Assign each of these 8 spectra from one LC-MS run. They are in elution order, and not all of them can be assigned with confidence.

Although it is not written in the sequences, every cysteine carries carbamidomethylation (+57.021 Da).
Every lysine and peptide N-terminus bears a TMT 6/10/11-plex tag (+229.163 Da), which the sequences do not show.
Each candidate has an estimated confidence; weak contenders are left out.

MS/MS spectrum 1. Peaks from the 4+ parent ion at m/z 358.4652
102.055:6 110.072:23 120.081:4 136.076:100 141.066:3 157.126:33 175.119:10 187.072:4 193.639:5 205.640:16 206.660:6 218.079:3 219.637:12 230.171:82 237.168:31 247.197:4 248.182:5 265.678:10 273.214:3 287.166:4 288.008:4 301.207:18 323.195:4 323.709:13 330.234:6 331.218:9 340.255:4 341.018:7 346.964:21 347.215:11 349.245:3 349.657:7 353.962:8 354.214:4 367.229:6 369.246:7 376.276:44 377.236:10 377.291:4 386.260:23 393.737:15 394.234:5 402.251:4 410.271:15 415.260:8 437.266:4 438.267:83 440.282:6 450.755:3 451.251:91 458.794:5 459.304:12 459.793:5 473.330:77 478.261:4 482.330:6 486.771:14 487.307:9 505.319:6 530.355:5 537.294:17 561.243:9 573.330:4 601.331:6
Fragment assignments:
* 230.171 = tag ion
* 376.276 = y1
* 459.304 = a3
* 265.678 = y3²⁺
* 487.307 = b3
* 353.962 = precursor-H2O⁴⁺
* 102.055 = imm E
* 530.355 = y3
* 354.214 = precursor-H2O⁴⁺ iso1
Putative IDs:
1. GLSLDEGPGK [30%]

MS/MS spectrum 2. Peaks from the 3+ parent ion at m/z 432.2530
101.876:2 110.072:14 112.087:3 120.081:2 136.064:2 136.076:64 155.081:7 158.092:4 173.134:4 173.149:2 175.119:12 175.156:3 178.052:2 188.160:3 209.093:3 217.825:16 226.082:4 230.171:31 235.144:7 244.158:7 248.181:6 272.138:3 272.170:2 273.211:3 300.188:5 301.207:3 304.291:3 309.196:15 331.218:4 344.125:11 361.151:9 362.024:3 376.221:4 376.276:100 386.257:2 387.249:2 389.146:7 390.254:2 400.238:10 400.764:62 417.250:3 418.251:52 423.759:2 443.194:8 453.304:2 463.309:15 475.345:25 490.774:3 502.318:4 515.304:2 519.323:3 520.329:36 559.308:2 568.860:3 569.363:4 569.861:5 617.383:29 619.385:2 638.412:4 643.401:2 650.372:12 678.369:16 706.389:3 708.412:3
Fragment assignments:
* 376.276 = y1
* 136.076 = imm Y
* 418.251 = b2
* 520.329 = y3
* 230.171 = tag ion
* 617.383 = y4
* 678.369 = b4
* 309.196 = y4²⁺
* 463.309 = y2
* 650.372 = a4
* 400.238 = b2-H2O
* 155.081 = int. PG
* 300.188 = y4-H2O²⁺
* 331.218 = b1
* 502.318 = y3-H2O
* 390.254 = a2
* 515.304 = b3
Putative IDs:
1. TSPYPGSK [99%]

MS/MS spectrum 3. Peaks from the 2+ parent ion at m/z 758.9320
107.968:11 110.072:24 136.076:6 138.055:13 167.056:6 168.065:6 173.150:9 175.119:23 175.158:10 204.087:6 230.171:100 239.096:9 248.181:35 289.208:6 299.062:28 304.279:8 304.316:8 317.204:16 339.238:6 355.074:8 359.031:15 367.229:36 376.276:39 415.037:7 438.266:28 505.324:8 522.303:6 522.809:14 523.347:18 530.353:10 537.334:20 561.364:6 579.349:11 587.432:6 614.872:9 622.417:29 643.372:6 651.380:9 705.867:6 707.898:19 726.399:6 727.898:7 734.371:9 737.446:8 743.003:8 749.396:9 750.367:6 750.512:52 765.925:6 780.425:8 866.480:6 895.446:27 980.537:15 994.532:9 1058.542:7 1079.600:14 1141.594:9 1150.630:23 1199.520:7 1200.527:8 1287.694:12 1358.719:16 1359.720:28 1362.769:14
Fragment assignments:
* 230.171 = tag ion
* 376.276 = y1
* 367.229 = b1
* 622.417 = y3
* 438.266 = b2
* 895.446 = b6
* 110.072 = imm H
* 1150.630 = y8
* 537.334 = b3
* 523.347 = y2
* 980.537 = y6
* 1079.600 = y7
* 651.380 = b4
* 994.532 = b7
* 1141.594 = b8
* 780.425 = b5
* 737.446 = y4
* 339.238 = a1
* 866.480 = y5
Putative IDs:
1. HAVNEDVFK [99%]

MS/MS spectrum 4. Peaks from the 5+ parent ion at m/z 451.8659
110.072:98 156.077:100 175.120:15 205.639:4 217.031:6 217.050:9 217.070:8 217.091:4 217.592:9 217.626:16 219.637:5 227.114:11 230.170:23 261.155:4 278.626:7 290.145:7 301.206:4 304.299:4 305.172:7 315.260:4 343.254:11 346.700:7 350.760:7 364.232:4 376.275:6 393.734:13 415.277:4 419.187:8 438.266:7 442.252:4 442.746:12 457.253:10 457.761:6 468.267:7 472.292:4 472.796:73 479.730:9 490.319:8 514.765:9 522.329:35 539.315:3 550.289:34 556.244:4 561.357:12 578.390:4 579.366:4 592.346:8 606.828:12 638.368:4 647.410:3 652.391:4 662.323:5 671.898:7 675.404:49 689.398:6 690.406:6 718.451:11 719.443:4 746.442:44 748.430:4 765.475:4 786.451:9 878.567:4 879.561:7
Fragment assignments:
* 110.072 = imm H
* 472.796 = b4²⁺
* 522.329 = b5²⁺
* 550.289 = y7²⁺
* 230.170 = tag ion
* 175.120 = y1
* 606.828 = y8²⁺
* 343.254 = b1
* 457.253 = y5²⁺
* 514.765 = y6²⁺
* 419.187 = y3
* 350.760 = b2²⁺
* 290.145 = y2
* 671.898 = b8²⁺
* 305.172 = y5³⁺
* 278.626 = y4²⁺
* 315.260 = a1
* 415.277 = b3²⁺
* 556.244 = y4
Putative IDs:
1. IKEDVLADKHEDR [99%]
Looks chimeric with: AHTLILHPPSEK, charge 4, m/z 451.02; its peaks: y1 376.275, b2 438.266, b3 539.315, y3 592.346, y4 689.398, b5 765.475, y5 786.451, b6 878.567

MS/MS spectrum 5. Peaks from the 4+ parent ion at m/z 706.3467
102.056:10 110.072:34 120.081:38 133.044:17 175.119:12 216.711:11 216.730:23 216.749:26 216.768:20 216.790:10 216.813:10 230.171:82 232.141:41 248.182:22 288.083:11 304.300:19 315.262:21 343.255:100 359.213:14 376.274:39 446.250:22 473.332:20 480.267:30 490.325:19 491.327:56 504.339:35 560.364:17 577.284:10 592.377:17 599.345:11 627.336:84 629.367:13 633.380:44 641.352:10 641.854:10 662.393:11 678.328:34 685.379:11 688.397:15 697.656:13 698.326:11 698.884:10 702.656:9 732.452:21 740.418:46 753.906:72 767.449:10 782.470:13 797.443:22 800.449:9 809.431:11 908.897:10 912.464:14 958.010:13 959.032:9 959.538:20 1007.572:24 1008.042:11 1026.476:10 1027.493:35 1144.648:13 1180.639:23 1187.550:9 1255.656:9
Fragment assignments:
* 627.336 = b3
* 230.171 = tag ion
* 753.906 = y10²⁺
* 740.418 = b4
* 633.380 = y3
* 376.274 = y1
* 120.081 = imm F
* 1027.493 = b7
* 504.339 = y2
* 110.072 = imm H
* 480.267 = b2
* 1007.572 = y6
* 797.443 = b5
* 732.452 = y4
* 133.044 = imm C(cam)
* 912.464 = b6
* 697.656 = b15³⁺
* 1144.648 = y7
* 809.431 = y11-H2O²⁺
* 288.083 = int. GDD
* 599.345 = a3
* 641.854 = y8²⁺ iso1
* 102.056 = imm E
* 641.352 = y8²⁺
Putative IDs:
1. SYFLGDDCEPQHHFQVEQK [99%]

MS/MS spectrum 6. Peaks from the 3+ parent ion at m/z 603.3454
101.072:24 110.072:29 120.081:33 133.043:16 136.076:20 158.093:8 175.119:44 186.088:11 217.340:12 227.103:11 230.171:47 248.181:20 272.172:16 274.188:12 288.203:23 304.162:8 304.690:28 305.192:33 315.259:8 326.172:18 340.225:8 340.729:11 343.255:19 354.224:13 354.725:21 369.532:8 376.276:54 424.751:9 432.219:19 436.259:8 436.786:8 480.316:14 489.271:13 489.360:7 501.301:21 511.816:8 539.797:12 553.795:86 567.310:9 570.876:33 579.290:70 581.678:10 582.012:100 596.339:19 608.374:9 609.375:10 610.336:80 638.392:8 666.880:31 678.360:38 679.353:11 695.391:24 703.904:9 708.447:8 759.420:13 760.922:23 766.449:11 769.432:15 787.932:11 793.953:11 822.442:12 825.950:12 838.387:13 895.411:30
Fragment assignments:
* 582.012 = precursor-CH4SO³⁺
* 230.171 = tag ion
* 175.119 = y1
* 101.072 = imm Q
* 695.391 = b8²⁺
* 288.203 = y2
* 760.922 = b9²⁺
* 501.301 = b5²⁺
* 343.255 = b1
* 158.093 = y1-NH3
* 436.786 = b4²⁺
* 315.259 = a1
Putative IDs:
1. IGKDEM(ox)LQMIR [80%]
2. IGKDEMLQM(ox)IR [10%]
Looks chimeric with: RDPLHEELLGQGCVFQER, charge 4, m/z 603.81; its peaks: y2 304.162, y3 432.219, y4 579.290, y5 678.360, y6 838.387, y7 895.411

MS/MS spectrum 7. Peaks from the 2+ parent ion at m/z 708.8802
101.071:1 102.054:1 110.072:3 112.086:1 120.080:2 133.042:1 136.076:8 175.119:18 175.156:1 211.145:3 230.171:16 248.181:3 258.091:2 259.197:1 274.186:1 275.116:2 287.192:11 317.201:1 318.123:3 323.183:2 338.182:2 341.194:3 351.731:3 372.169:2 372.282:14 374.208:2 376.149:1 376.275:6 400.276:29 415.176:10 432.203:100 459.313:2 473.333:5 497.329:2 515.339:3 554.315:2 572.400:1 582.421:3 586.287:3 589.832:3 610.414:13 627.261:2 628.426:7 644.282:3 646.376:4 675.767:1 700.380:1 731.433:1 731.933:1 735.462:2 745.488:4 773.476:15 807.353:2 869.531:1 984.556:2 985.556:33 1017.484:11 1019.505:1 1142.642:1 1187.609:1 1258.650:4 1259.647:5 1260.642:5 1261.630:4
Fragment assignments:
* 432.203 = y3
* 985.556 = b7
* 400.276 = b2
* 175.119 = y1
* 230.171 = tag ion
* 773.476 = b5
* 372.282 = a2
* 610.414 = b4
* 1017.484 = y8
* 287.192 = b1
* 415.176 = y3-NH3
* 136.076 = imm Y
* 582.421 = a4
* 586.287 = int. PLYPD
* 211.145 = int. LP
* 318.123 = y2-NH3
* 644.282 = y5
* 497.329 = b3
* 258.091 = int. PC
* 374.208 = int. PLY
* 627.261 = y5-NH3
* 807.353 = y6
* 112.086 = imm R-NH3
* 133.042 = imm C(cam)
* 376.149 = int. YPD
* 259.197 = a1
Putative IDs:
1. GLPLYPDPCR [99%]

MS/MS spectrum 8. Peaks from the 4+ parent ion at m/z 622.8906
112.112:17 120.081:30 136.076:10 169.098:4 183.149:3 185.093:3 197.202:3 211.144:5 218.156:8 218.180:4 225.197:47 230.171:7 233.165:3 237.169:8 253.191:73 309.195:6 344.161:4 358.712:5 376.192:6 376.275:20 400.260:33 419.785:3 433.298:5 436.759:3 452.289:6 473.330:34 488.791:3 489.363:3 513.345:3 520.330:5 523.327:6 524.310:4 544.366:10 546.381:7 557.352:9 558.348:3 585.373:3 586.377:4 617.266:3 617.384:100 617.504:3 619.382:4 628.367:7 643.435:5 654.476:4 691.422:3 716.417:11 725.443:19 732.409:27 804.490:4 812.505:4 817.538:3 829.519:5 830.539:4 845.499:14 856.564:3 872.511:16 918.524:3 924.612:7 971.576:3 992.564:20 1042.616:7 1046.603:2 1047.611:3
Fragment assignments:
* 473.330 = y2
* 120.081 = imm F
* 376.275 = y1
* 725.443 = b5
* 872.511 = b6
* 544.366 = y3
* 557.352 = b3
* 237.169 = y2²⁺
* 230.171 = tag ion
* 1042.616 = b8
* 924.612 = y7
* 523.327 = int. PLLQA
* 452.289 = int. PLLQ
* 643.435 = y4
* 971.576 = b7
Putative IDs:
1. LVDPAFVAPLLQAPALVAPK [99%]

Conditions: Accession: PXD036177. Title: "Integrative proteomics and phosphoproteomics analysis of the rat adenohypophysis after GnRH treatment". The specimen is from Rattus norvegicus. Digested with trypsin. Tandem mass spectra were obtained on Q Exactive HF by means of HCD fragmentation.